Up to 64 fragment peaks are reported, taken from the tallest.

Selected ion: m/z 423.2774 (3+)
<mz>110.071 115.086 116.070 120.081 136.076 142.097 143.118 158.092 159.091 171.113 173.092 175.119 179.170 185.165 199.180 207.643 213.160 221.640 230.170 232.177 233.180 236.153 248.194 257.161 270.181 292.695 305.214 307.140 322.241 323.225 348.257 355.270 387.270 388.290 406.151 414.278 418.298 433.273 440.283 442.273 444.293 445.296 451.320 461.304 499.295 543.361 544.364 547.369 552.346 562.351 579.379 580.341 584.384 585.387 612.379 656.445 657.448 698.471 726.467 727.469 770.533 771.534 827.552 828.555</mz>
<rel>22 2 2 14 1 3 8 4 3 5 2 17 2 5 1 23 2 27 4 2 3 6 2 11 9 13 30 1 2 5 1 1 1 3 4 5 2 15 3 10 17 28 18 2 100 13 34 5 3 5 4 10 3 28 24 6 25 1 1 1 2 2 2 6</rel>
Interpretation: [+304.2071]-HGLLVGIVR
ID confidence: 99%
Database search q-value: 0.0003 | Protein: Double C2-like domain-containing protein alpha (Doc2a, P70611) | Observed mass: 1266.810 Da | Order taken from the database: I7-V8
Fragment annotation: 499.295 (b2), 305.214 (cleaved tag), 221.640 (b1++), 612.379 (b3), 110.071 (imm(H)), 444.293 (y4), 175.119 (y1), 543.361 (y5), 257.161 (y2-NH3), 442.273 (b1), 270.181 (int LVG), 143.118 (int GL-CO), 656.445 (y6), 414.278 (a1), 171.113 (int GL), 185.165 (int LV-CO), 158.092 (y1-NH3), 584.384 (a3), 213.160 (int LV), 387.270 (y3)

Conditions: Sample origin: Rattus norvegicus. Hippocampus homogenized in 8 M urea/HEPES by sonication, reduced with TCEP, alkylated with iodoacetamide, trypsin digested; TMTpro labelled, fractionated, phosphopeptides enriched for phospho runs; analysed on Q Exactive HF. The sample: material: hippocampus; time: aged (70 weeks old at start); tmt mix: ethanol gavage and water gavage rats; fraction: 18. The enzyme used for digestion was trypsin. Acquired on Q Exactive HF.